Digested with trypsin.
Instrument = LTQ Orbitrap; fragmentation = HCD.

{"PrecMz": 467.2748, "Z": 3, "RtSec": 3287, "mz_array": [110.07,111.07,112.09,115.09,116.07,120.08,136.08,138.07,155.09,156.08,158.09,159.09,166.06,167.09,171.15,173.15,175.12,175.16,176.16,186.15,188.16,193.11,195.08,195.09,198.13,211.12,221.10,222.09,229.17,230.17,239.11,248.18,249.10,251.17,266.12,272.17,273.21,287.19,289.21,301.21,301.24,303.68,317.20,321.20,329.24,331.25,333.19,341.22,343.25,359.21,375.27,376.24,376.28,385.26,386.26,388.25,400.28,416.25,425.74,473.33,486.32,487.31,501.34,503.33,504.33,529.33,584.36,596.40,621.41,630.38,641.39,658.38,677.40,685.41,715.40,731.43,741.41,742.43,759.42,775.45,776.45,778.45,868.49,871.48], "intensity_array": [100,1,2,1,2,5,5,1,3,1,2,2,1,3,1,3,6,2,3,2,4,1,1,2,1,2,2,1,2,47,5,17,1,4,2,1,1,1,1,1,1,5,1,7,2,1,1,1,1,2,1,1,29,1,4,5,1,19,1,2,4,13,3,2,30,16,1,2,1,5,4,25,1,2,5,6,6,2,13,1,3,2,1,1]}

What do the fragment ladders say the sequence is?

In neutral form, the 3+ precursor at m/z 467.2748 has a mass of 1398.803 Da.

y series, C-terminal residue first, counted from water plus a proton (19.018):
y1 376.28: +357.26 = K(+229.16)
y2 504.33: +128.05 = Q
y3 641.39: +137.06 = H
y5 871.48: +230.09 = perhaps E + T, or M + V (order unknown)
From the last y ion to the intact peptide (MH+): 528.33 = perhaps L/I + W, after taking off the terminal +229.16 (order unknown)

b ladder (N-terminus first), start = proton (1.007):
b1 416.25: +415.24 = W with the terminal +229.16
b2 529.33: +113.08 = L/I
b3 658.38: +129.05 = E
b4 759.42: +101.04 = T
MH+ less water exceeds the last b ion by 622.38, corresponding to a stretch that the mass alone does not identify

The peptide that matches is [TMT6plex]-WLETHQK[TMT6plex], with a calculated mass of 1398.803 Da. The ladders do not distinguish L from I.

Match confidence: near certain
Annotation: 110.07: Imm-H, 159.09: Imm-W, 211.12: int TH-CO, 221.10: int TH-H2O, 230.17: intact tag, 239.11: int TH, 266.12: int HQ, 321.20: y3 2+, 376.28: y1, 388.25: a1, 416.25: b1, 486.32: y2-H2O, 487.31: y2-NH3, 501.34: a2, 504.33: y2, 529.33: b2, 630.38: a3, 641.39: y3, 658.38: b3, 731.43: a4, 741.41: b4-H2O, 759.42: b4, 871.48: y5